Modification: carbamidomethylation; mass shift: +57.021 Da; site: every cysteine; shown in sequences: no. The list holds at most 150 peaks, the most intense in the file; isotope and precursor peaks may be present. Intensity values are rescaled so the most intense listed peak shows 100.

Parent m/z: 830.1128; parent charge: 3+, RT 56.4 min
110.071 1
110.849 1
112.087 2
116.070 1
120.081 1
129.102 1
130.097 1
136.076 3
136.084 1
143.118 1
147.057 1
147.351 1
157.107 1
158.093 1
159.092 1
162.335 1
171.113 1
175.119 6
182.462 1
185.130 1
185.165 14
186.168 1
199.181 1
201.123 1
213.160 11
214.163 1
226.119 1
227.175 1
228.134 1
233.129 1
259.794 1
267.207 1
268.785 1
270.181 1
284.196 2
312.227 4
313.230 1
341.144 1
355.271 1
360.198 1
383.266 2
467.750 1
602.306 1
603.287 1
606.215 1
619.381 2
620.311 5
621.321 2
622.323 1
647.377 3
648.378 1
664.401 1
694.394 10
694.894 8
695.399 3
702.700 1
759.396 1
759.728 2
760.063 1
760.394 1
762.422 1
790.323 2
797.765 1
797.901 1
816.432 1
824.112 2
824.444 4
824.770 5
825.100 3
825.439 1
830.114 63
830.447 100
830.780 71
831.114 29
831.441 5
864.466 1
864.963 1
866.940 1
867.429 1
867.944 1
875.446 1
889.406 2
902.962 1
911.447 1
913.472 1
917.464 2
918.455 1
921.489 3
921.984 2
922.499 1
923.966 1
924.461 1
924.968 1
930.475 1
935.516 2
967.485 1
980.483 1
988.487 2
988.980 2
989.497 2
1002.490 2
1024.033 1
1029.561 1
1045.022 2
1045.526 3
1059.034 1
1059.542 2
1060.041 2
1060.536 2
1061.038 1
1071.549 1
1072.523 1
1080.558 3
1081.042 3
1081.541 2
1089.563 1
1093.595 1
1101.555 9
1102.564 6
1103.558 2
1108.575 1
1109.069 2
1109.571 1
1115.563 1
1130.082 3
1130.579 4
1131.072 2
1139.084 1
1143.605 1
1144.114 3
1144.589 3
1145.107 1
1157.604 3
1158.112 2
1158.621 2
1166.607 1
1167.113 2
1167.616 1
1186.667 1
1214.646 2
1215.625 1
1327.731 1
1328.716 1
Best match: VIVAIENPQDIIVQSARPYGQR with a sodium ion in place of a proton (+21.982 Da) (unlocalised)
Assignment confidence: 90%
Ions assigned: y1 +R (175.119); y3 +GQ (360.198); y5 +PY (620.311); y8++ +SAR (467.750); y12++ (694.394); y15++ +PQD (864.466); y16++ +N (921.489); b2 +VI (213.160); b3 +V (312.227); b4 +A (383.266); b6 +IE[Cation:Na] (647.377); b10 (1101.555); b11 +I (1214.646); b12 +I (1327.731); b20++ (1093.595); b21++ +Q (1157.604); y1-H2O (157.107); y1-NH3 (158.093); y5-NH3 (603.287); y6-NH3 (759.396); y8-NH3 (917.464); y9-NH3 (1045.526); y10-H2O (1143.605); y10-NH3 (1144.589); y17-NH3++ (988.487); y18-NH3++ (1045.022); y19-NH3++ (1080.558); y20-NH3++ (1130.082); a2 (185.165); a4 (355.271); a6 (619.381); parent-H2O+++ (824.112); parent-NH3+++ (824.444); parent+++ (830.114); int VA-CO (143.118); int VA (171.113); int AI (185.130); int II-CO (199.181); int PQ (226.119); int II (227.175); int VQ (228.134); int IVA (284.196); int PQD (341.144); immonium R-NH3 (112.087); immonium Y (136.076); a2 iso1 (186.168); b2 iso1 (214.163); b3 iso1 (313.230); b6 iso1 (648.378); y12++ iso1 (694.894); y12++ iso2 (695.399); y6-NH3 iso1 (760.394); parent+++ iso1 (830.447); parent+++ iso2 (830.780); parent+++ iso3 (831.114); y15++ iso1 (864.963); y16++ iso1 (921.984); y17-NH3++ iso1 (988.980); b10 iso1 (1102.564); b10 iso2 (1103.558); y20-NH3++ iso1 (1130.579); y20-NH3++ iso2 (1131.072); b21++ iso1 (1158.112); b21++ iso2 (1158.621)

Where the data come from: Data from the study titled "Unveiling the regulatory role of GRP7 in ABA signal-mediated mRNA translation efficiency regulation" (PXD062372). Sample species: Arabidopsis thaliana. Sample conditions: material: seedlings, 3 days old; strain: Col-0; genotype: pACTIN2::FLAG-eL18y transgenic; extract: anti-FLAG immunoprecipitate; method: in-gel digest, nanoLC-MS/MS Q Exactive. The protease used was trypsin. Fragmentation used: HCD.